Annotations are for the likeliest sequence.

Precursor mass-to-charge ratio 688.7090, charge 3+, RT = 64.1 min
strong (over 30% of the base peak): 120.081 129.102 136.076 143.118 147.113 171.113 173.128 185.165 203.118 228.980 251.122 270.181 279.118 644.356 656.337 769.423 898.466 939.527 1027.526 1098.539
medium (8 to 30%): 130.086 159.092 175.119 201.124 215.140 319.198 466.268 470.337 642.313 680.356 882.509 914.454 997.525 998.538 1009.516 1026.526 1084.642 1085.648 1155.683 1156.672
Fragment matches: 147.113 = y1, 319.198 = y3, 466.268 = y4, 898.466 = y8, 1026.526 = y9, 769.423 = y14^2, 129.102 = y1-H2O, 130.086 = y1-NH3, 201.124 = y2-NH3, 120.081 = Imm-F
Call: VVDRGDIIGIQGDLFFTAK, high, 90%
Modified residues: none
Chemical formula: C94H150N24O28
Intensity explained: 29%
Bonds covered: 6 of 18
Precursor neutral mass: 2063.105 Da
Order not fixed by the main ion series: V1-G5, D6-I10, G12-F15, T17-A18

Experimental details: Conditions of this sample: organism: Metallosphaera javensis; material: whole cells; treatment: none (host monoculture). The peptides come from proteins digested with trypsin. Note that the data were acquired on Orbitrap Exploris 480 with HCD fragmentation.